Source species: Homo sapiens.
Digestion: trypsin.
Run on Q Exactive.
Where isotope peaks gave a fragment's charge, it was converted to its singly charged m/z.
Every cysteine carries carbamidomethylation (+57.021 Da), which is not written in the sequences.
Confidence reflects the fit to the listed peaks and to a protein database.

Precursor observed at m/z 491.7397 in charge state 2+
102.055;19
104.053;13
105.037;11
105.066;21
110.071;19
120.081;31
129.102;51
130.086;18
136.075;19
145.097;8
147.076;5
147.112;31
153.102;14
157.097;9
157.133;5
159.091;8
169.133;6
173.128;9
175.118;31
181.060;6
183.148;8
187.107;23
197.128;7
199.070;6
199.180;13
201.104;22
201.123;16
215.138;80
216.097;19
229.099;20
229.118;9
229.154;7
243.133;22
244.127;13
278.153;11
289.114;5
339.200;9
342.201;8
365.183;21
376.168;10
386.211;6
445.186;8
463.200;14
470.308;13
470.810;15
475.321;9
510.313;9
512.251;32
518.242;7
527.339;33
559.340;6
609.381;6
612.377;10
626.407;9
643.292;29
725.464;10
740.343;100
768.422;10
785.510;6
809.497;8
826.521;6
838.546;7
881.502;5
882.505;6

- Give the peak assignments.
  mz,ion
147.112,y1
278.153,y2
365.183,y3
512.251,y4
643.292,y5
740.343,y6
243.133,b2
129.102,y1-H2O
130.086,y1-NH3
215.138,a2
376.168,PMF internal
463.200,PMFS internal
102.055,Imm-E
104.053,Imm-M
120.081,Imm-F

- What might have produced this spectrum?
  LEPMFSMK 99%

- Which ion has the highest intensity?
  Ion: y6. m/z: 740.343. Corresponds to the last 6 residues (PMFSMK), charge 1+.

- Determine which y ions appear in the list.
  y1, y2, y3, y4, y5 and y6.

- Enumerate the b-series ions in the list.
  b2.

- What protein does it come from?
  Histone-lysine N-methyltransferase SETDB1 (SETDB1, Q15047), residues 395 to 402.